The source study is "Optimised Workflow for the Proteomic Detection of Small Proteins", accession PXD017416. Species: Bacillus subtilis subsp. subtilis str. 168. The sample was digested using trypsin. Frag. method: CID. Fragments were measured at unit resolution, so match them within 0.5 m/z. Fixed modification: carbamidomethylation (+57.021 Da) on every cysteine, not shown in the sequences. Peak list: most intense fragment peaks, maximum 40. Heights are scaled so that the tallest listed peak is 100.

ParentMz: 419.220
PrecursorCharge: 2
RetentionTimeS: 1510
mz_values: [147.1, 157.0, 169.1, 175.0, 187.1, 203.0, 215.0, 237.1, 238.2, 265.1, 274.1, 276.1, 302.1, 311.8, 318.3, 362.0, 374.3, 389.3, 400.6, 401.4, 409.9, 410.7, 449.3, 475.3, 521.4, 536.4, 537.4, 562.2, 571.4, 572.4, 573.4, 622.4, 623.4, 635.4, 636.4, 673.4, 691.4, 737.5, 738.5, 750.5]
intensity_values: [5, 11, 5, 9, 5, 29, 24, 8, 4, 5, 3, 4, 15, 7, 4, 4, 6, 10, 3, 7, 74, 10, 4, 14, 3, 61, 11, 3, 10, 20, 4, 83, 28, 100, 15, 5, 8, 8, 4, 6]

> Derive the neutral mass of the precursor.
836.425 Da; that is (m/z − 1.00728) times 2.

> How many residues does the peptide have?
A total of 7 residues.

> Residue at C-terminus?
The residue is lysine (K).

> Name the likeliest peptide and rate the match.
SDVFLEK (prob. 99%)

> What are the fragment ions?
147.1 -> y1, 175.0 -> a2, 203.0 -> b2, 274.1 -> a3, 276.1 -> y2, 302.1 -> b3, 318.3 -> y5++, 389.3 -> y3, 409.9 -> parent-H2O++, 449.3 -> b4, 536.4 -> y4, 537.4 -> y4 13C, 562.2 -> b5, 635.4 -> y5, 636.4 -> y5 13C, 673.4 -> b6-H2O, 691.4 -> b6, 750.5 -> y6

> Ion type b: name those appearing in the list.
b2, b3, b4, b5 and b6.

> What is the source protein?
HPr-like protein Crh (crh, O06976), residues 31 to 37.